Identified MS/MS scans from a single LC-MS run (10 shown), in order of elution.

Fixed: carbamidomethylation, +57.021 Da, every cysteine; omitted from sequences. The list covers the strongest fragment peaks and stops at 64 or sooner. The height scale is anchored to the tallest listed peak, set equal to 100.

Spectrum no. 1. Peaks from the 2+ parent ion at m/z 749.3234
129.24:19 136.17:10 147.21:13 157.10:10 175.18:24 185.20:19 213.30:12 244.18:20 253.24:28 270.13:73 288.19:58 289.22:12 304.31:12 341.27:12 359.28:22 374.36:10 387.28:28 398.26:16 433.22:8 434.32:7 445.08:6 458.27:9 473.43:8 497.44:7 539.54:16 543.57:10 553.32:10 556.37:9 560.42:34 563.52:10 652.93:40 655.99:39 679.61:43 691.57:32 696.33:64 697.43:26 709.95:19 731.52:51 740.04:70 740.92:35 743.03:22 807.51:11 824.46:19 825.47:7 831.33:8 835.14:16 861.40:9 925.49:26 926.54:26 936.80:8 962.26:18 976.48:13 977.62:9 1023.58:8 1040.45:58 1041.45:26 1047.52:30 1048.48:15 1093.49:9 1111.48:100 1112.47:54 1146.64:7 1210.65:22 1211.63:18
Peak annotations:
304.31: y2
433.22: y3
824.46: y6
925.49: y7
1040.45: y8
1111.48: y9
556.37: y9++
1210.65: y10
288.19: b3
387.28: b4
458.27: b5
1093.49: y9-H2O
157.10: b2-H2O
270.13: b3-H2O
1047.52: b10-H2O
147.21: a2
359.28: a4
175.18: b2 or y1
740.04: prec-H2O++
825.47: y6 13C
1041.45: y8 13C
1048.48: b10-H2O 13C
1112.47: y9 13C
1211.63: y10 13C
Peptide candidates:
  SSLVADTEM[Oxidation]DEER (prob. 99%)
Calculated monoisotopic mass: 1496.6301 Da | Precursor mass error: +1.5 ppm | Bonds covered: 7 of 12 | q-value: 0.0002 | Measured neutral mass: 1496.632 Da

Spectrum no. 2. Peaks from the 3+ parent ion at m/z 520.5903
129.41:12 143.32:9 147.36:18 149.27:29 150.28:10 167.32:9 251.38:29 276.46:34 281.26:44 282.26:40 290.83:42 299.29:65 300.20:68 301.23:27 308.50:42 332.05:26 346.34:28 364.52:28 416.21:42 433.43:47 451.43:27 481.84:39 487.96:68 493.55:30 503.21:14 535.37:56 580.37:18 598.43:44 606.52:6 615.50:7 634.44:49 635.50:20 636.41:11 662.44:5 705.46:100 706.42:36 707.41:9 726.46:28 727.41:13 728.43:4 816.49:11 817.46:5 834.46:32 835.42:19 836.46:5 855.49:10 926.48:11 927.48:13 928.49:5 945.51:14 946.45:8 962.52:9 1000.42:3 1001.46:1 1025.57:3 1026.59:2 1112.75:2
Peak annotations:
147.36: y1
535.37: y4
634.44: y5
705.46: y6
834.46: y7
962.52: y8
481.84: y8++
251.38: b2
451.43: b4
598.43: b5
726.46: b6
855.49: b7
926.48: b8
1025.57: b9
816.49: y7-H2O
945.51: y8-NH3
346.34: b3-H2O
580.37: b5-H2O
635.50: y5 13C
706.42: y6 13C
727.41: b6 13C
835.42: y7 13C
946.45: y8-NH3 13C
1026.59: b9 13C
Peptide candidates:
  HLLSM[Oxidation]QEAVCIDK (prob. 99%)
Calculated monoisotopic mass: 1558.7483 Da | Precursor mass error: +0.5 ppm | Bonds covered: 8 of 12 | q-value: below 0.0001 | Measured neutral mass: 1558.749 Da

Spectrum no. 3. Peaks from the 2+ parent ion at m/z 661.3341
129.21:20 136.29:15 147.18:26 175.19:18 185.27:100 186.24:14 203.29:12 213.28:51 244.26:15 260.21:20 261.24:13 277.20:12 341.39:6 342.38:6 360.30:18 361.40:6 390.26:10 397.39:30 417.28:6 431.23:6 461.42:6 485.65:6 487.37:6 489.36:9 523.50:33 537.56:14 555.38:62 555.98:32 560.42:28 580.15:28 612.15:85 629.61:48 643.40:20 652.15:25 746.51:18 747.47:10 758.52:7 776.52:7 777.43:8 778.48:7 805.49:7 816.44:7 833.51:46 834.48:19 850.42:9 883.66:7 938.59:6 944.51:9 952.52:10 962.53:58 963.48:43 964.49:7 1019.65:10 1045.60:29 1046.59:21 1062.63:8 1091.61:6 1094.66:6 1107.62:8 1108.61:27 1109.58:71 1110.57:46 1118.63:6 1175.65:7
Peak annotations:
147.18: y1
260.21: y2
397.39: y3
560.42: y4
746.51: y5
833.51: y6
417.28: y6++
962.53: y7
1109.58: y8
555.38: y8++
612.15: y9++
213.28: b2
360.30: b3
489.36: b4
1062.63: b8
1175.65: b9
129.21: y1-H2O
816.44: y6-NH3
944.51: y7-H2O
1091.61: y8-H2O
342.38: b3-H2O
185.27: a2
461.42: a4
136.29: immonium Y
361.40: b3 13C
747.47: y5 13C
834.48: y6 13C
963.48: y7 13C
1110.57: y8 13C
Peptide candidates:
  VLM[Oxidation]ESWYHLK (prob. 99%)
Calculated monoisotopic mass: 1320.6536 Da | Precursor mass error: +0.0 ppm | Bonds covered: 9 of 9 | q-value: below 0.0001 | Measured neutral mass: 1320.654 Da

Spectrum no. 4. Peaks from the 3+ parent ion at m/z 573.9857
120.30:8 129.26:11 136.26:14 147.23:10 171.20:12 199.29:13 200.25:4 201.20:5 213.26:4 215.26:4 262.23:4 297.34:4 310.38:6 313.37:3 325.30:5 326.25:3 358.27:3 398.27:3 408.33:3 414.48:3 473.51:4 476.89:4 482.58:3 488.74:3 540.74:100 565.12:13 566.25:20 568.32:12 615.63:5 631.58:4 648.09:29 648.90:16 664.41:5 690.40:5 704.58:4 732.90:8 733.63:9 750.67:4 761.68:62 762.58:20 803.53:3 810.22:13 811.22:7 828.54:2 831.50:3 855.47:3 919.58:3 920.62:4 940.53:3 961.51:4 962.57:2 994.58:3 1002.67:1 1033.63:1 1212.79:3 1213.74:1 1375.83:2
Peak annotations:
147.23: y1
310.38: y2
473.51: y3
648.09: y11++
704.58: y12++
761.68: y14++
810.22: y15++
540.74: y15+++
199.29: b2
313.37: b4
750.67: b8
129.26: y1-H2O
476.89: y8-H2O++
408.33: b5-H2O
615.63: b13-H2O++
171.20: a2
568.32: prec-H2O+++
136.26: immonium Y
Peptide candidates:
  TPGGLPARPVLTSYYK (prob. 99%)
Calculated monoisotopic mass: 1718.9356 Da | Precursor mass error: -0.2 ppm | Bonds covered: 8 of 15 | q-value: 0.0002 | Measured neutral mass: 1718.935 Da

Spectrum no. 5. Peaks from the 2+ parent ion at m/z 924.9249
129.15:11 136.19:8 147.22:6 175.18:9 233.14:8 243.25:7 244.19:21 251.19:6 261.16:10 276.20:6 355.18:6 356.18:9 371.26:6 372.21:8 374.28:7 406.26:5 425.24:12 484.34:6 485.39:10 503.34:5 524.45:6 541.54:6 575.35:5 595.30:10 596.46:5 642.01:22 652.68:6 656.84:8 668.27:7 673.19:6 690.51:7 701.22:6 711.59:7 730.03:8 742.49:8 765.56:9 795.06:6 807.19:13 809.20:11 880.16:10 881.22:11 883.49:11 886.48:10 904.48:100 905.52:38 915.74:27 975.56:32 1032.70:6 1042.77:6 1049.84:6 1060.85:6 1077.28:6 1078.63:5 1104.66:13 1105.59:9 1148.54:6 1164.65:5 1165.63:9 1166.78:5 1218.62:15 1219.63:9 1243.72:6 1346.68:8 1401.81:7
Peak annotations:
175.18: y1
425.24: y3
524.45: y4
595.30: y5
904.48: y8
975.56: y9
1104.66: y10
1218.62: y11
1346.68: y12
795.06: y14++
261.16: b2
374.28: b3
503.34: b4
886.48: y8-H2O
243.25: b2-H2O
356.18: b3-H2O
485.39: b4-H2O
233.14: a2
915.74: prec-H2O++
136.19: immonium Y
905.52: y8 13C
1105.59: y10 13C
1219.63: y11 13C
Peptide candidates:
  EMLEQNEAPPDAVSYR (prob. 99%)
Calculated monoisotopic mass: 1847.8360 Da | Precursor mass error: -0.4 ppm | Bonds covered: 11 of 15 | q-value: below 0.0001 | Protein: Pentatricopeptide repeat-containing protein At3g53700, chloroplastic (MEE40, Q9LFF1) | Residues: 635-650 | Measured neutral mass: 1847.835 Da

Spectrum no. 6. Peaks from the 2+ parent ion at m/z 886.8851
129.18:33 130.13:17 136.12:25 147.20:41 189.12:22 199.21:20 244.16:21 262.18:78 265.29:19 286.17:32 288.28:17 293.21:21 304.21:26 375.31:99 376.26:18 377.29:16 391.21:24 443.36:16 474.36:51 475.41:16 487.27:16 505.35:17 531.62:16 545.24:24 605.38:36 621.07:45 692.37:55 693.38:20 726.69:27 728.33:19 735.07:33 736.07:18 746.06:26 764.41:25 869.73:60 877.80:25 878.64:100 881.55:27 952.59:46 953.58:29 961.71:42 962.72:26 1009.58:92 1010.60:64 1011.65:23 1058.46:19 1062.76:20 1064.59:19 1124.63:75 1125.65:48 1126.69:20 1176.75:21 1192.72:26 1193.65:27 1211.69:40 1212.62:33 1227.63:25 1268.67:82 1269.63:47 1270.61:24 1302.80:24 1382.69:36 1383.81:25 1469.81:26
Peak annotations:
147.20: y1
262.18: y2
375.31: y3
474.36: y4
605.38: y5
692.37: y6
952.59: y8
1009.58: y9
1124.63: y10
1211.69: y11
1268.67: y12
1382.69: y13
1469.81: y14
189.12: b2
304.21: b3
391.21: b4
764.41: b8
129.18: y1-H2O
244.16: y2-H2O
1193.65: y11-H2O
286.17: b3-H2O
487.27: b5-H2O
545.24: b6-NH3
505.35: b5 or y9++
877.80: prec-H2O++
136.12: immonium Y
376.26: y3 13C
475.41: y4 13C
693.38: y6 13C
953.58: y8 13C
1010.60: y9 13C
1125.65: y10 13C
1212.62: y11 13C
1269.63: y12 13C
1383.81: y13 13C
Peptide candidates:
  TSDSNGSDGPYSMVLDK (prob. 99%)
Calculated monoisotopic mass: 1771.7571 Da | Precursor mass error: -0.8 ppm | Bonds covered: 14 of 16 | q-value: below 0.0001 | Measured neutral mass: 1771.756 Da

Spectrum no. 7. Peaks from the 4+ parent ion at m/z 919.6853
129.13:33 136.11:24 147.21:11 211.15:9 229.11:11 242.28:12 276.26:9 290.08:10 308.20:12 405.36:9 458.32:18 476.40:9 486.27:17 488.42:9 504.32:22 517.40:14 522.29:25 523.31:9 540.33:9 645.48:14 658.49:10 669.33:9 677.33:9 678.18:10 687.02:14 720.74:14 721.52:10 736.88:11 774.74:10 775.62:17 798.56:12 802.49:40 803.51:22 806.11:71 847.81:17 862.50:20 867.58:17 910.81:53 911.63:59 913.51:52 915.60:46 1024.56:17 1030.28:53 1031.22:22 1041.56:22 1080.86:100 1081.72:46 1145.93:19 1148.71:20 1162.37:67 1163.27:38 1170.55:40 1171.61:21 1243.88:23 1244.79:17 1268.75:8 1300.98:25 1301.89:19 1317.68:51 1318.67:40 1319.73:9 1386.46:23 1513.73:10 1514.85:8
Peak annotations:
147.21: y1
517.40: y4
802.49: y7
862.50: y15++
1030.28: y18++
1080.86: y19++
720.74: y19+++
1162.37: y20++
1243.88: y21++
1300.98: y22++
867.58: y22+++
242.28: b2
677.33: b12++
129.13: y1-H2O
1145.93: b20++ or y30+++
136.11: immonium Y
803.51: y7 13C
Peptide candidates:
  LKDSTDFVGLNYYTSTFSNHNEKPDPSTPSWK (prob. 90%)
Calculated monoisotopic mass: 3674.7165 Da | Precursor mass error: -1.2 ppm | Bonds covered: 10 of 31 | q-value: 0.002 | Measured neutral mass: 3674.712 Da

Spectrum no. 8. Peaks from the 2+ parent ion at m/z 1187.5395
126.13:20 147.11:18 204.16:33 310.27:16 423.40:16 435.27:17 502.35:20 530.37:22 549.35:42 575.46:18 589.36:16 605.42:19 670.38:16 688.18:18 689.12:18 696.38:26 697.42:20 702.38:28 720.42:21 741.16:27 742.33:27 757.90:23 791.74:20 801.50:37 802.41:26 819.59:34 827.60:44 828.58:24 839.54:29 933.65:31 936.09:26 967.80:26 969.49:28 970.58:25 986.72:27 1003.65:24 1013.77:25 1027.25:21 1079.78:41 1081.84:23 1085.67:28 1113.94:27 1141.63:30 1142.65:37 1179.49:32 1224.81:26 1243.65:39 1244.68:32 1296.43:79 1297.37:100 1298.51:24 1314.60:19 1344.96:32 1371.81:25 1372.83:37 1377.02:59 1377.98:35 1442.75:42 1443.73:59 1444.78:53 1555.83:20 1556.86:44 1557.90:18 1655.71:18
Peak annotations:
147.11: y1
435.27: y3
549.35: y4
696.38: y5
969.49: y7
1141.63: y9
1371.81: y11
1442.75: y12
1555.83: y13
720.42: b7
819.59: b8
1003.65: b10
530.37: b5-H2O
702.38: b7-H2O
801.50: b8-H2O
1179.49: prec-NH3++
Peptide candidates:
  MLSSETAVIAETGDSWFNCQK (prob. 99%)
Calculated monoisotopic mass: 2373.0617 Da | Precursor mass error: +1.2 ppm | Bonds covered: 10 of 20 | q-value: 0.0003 | Measured neutral mass: 2373.064 Da

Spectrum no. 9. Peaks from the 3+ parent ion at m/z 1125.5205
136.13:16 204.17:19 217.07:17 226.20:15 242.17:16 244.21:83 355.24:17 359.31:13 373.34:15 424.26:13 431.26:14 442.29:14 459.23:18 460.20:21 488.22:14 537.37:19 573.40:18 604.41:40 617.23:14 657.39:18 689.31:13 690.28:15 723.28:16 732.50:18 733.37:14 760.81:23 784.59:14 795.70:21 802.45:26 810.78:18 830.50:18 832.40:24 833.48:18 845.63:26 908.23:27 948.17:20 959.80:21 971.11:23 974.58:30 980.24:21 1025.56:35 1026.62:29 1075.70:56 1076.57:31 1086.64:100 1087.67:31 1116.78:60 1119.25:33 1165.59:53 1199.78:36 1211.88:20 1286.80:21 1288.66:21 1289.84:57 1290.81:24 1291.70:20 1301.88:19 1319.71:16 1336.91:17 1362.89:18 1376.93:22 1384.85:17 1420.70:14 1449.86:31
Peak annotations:
244.21: y2
359.31: y3
604.41: y6
732.50: y7
845.63: y8
974.58: y9
1075.70: y10
1289.84: y12
373.34: b4
460.20: b5
573.40: b6
908.23: b16++
226.20: y2-H2O
242.17: b3-H2O
355.24: b4-H2O
442.29: b5-H2O
1319.71: b12-NH3
1420.70: b26-H2O++
136.13: immonium Y
1076.57: y10 13C
1290.81: y12 13C
Peptide candidates:
  TASISLEENDEFSNNYGDVTLTELQSSADPK (prob. 90%)
Calculated monoisotopic mass: 3373.5321 Da | Precursor mass error: +2.2 ppm | Bonds covered: 12 of 30 | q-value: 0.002 | Measured neutral mass: 3373.540 Da

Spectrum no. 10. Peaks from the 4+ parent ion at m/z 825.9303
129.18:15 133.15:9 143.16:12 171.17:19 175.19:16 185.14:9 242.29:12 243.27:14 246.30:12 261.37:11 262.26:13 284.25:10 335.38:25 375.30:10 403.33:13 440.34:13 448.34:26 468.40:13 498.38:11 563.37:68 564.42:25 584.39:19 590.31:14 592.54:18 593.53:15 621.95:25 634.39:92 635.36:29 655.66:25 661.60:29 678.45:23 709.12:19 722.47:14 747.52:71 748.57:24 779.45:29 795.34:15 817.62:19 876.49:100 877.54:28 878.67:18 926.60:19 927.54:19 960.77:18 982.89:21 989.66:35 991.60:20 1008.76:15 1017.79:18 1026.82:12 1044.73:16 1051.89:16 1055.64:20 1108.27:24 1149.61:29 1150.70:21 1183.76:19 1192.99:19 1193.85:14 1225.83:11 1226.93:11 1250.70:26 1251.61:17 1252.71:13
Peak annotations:
175.19: y1
335.38: y2
448.34: y3
563.37: y4
634.39: y5
747.52: y6
876.49: y7
989.66: y8
1149.61: y9
1250.70: y10
171.17: b2
468.40: b5
1225.83: b13
592.54: b7-H2O
960.77: b20-H2O++
143.16: a2
440.34: a5
564.42: y4 13C
635.36: y5 13C
748.57: y6 13C
877.54: y7 13C
1150.70: y9 13C
1251.61: y10 13C
Peptide candidates:
  VAPSLAAGCTAILKPSELASLTCLELADICR (prob. 99%)
Calculated monoisotopic mass: 3299.6928 Da | Precursor mass error: -0.2 ppm | Bonds covered: 13 of 30 | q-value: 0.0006 | Protein: Aminoaldehyde dehydrogenase ALDH10A9, peroxisomal (ALDH10A9, Q9STS1) | Residues: 172-202 | Measured neutral mass: 3299.692 Da

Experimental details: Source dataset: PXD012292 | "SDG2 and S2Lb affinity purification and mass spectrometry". Organism(s): Arabidopsis thaliana. Affinity purification-mass spectrometry was used to identify proteins interacting with the Arabidopsis histone H3K4 methyltransferase SDG2 and the COMPASS-like subunit S2Lb. Immunoprecipitates from myc-SDG2 and S2Lb-GFP expressing seedlings were compared with wild-type seedling controls across biological replicates. Conditions of this sample: material: seedlings; time: 10 days old. Enzyme used for proteolysis: trypsin. MS used: Orbitrap Fusion. Low-resolution MS/MS; allow 0.5 m/z on fragment masses.